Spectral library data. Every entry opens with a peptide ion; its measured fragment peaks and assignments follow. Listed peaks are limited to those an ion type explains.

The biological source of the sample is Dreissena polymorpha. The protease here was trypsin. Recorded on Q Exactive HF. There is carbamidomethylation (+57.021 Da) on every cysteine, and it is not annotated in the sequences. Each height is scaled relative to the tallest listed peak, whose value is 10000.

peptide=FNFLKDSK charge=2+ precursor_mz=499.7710
120.081 <10000> <F immonium>
86.097 <5029> <L/I immonium>
129.102 <4075> <y1-H2O>
84.081 <2952> <K-NH3 immonium>
262.118 <2357> <b2>
234.144 <2004> <y2>
147.113 <1064> <y1>
349.172 <906> <y3>
477.262 <894> <y4>
130.087 <832> <y1-NH3>
737.420 <779> <y6>
245.094 <693> <b2-NH3>
590.351 <611> <y5>
234.123 <574> <a2>
504.280 <570> <FLKD internal>
409.188 <475> <b3>
851.454 <462> <y7>
242.186 <438> <LK internal>
216.134 <424> <y2-H2O>
331.162 <329> <y3-H2O>
459.252 <324> <y4-H2O>
Conf.: 99%

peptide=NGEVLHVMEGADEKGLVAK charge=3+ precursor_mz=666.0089
147.113 <10000> <y1>
201.123 <8751> <y2-NH3>
1247.633 <6396> <y12>
172.072 <6298> <b2>
218.150 <5806> <y2>
742.385 <5435> <y14(2+)>
301.113 <5423> <b3>
350.217 <5245> <VLH internal>
487.321 <3929> <y5>
987.538 <3759> <y10>
650.323 <3538> <b6>
363.728 <3463> <y7-H2O(2+)>
615.416 <1979> <y6>
200.139 <1767> <y2-H2O>
Conf.: 99%

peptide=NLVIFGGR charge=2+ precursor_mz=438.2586
200.139 <10000> <a2>
86.097 <6416> <L/I immonium>
549.314 <5591> <y5>
648.383 <5303> <y6>
120.081 <4131> <F immonium>
72.081 <3157> <V immonium>
228.134 <3123> <b2>
436.230 <2766> <y4>
175.118 <2354> <y1>
327.205 <1871> <b3>
185.165 <1254> <LV-CO internal>
419.204 <1116> <y4-NH3>
272.135 <988> <y3-NH3>
158.092 <934> <y1-NH3>
112.087 <522> <R-NH3 immonium>
289.162 <462> <y3>
213.159 <444> <LV internal>
310.176 <359> <b3-NH3>
532.290 <320> <y5-NH3>
Conf.: 99%

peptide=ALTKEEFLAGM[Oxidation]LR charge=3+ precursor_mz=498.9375
120.081 <10000> <F immonium>
563.299 <5540> <y5>
428.262 <4424> <y4-CH4SO>
492.259 <3317> <y4>
157.133 <3236> <a2>
175.119 <2954> <y1>
819.424 <1985> <b7>
672.356 <1676> <b6>
185.128 <1427> <b2>
612.381 <1259> <y6-CH4SO>
1017.542 <1125> <y9-CH4SO>
801.409 <692> <b7-H2O>
Conf.: 99%

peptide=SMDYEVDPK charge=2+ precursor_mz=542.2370
244.166 <10000> <y2>
129.102 <6765> <y1-H2O>
191.085 <5258> <a2>
84.081 <4113> <K-NH3 immonium>
147.113 <2639> <y1>
136.076 <2267> <Y immonium>
865.397 <1781> <y7>
130.087 <1604> <y1-NH3>
226.155 <1388> <y2-H2O>
219.080 <1349> <b2>
84.045 <1327> <E-H2O immonium>
334.107 <1135> <b3>
104.054 <1118> <M immonium>
102.055 <1089> <E immonium>
408.140 <493> <DYE internal>
Conf.: 98%